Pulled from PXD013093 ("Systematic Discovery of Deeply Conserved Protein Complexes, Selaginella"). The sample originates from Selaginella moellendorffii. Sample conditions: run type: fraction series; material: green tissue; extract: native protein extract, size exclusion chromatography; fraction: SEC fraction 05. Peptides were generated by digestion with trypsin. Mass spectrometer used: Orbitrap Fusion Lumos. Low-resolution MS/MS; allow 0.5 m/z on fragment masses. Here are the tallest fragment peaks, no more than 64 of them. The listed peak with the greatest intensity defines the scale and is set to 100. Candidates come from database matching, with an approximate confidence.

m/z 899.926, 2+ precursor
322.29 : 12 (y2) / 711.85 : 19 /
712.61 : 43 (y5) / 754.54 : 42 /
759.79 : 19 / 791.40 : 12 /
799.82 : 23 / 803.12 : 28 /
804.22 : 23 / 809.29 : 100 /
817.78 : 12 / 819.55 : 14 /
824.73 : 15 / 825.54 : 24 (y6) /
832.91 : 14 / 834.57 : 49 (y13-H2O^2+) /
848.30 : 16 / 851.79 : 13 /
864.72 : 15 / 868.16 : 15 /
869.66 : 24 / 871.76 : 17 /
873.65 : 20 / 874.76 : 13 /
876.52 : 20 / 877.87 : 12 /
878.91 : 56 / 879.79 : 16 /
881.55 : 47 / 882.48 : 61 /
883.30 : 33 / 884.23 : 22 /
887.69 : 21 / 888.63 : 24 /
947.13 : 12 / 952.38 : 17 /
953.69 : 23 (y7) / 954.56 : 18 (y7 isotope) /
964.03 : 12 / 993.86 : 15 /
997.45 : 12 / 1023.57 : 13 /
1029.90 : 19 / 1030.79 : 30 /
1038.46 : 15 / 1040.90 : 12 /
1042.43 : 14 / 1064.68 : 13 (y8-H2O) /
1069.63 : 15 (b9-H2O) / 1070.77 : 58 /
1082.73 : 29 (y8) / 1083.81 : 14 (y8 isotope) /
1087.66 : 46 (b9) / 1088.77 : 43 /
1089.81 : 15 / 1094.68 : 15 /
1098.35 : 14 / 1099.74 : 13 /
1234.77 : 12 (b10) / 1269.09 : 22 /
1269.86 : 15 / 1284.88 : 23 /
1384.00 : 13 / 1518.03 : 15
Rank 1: ISSQDWEQIFQDFR
Conf.: 0.99
PTMs: none; Calculated monoisotopic mass: 1797.8322 Da; Matched intensity: 20%; Bonds covered: 6 of 13; Measured neutral mass: 1797.837 Da